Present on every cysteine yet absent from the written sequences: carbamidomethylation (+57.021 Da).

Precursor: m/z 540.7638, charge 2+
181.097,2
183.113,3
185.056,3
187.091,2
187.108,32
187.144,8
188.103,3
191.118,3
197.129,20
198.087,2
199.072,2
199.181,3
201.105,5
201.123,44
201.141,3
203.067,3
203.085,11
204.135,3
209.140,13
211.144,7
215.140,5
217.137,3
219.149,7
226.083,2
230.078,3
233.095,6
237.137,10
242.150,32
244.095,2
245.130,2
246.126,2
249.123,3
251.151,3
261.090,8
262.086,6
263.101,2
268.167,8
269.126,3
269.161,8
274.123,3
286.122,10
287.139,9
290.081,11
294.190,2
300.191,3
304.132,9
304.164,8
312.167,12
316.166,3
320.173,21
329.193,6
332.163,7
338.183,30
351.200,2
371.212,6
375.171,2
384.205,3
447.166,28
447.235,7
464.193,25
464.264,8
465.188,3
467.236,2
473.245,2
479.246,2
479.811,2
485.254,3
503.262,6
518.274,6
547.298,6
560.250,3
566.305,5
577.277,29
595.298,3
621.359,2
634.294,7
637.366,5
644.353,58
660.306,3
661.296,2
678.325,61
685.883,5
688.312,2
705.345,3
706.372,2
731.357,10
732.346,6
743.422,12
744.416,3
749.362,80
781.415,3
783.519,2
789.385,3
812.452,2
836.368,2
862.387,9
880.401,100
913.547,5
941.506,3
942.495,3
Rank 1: SIMATICER [0.99]
Modifications: only the fixed ones
Matched intensity: 52%
Backbone bonds with an ion: 6 of 8
Order taken from the database: S1-I2, E8-R9
Ion assignments:
304.16  y2
464.19  y3
577.28  y4
678.33  y5
749.36  y6
880.40  y7
201.12  b2
332.16  b3
447.17  y3-NH3
560.25  y4-NH3
661.30  y5-NH3
731.36  y6-H2O
862.39  y7-H2O
183.11  b2-H2O
187.14  internal-TI-CO
197.13  internal-TI-H2O
203.09  internal-MA
215.14  internal-TI
217.14  internal-IM-CO
245.13  internal-IM
246.13  internal-IC-CO
262.09  internal-CE-CO
274.12  internal-IC
286.12  internal-MAT-H2O
290.08  internal-CE
304.13  internal-MAT
375.17  internal-TIC

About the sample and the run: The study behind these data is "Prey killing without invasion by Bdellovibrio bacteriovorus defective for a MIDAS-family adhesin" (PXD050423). Proteolysis: trypsin. Mass spectrometer: Q Exactive. Fragmentation method: HCD.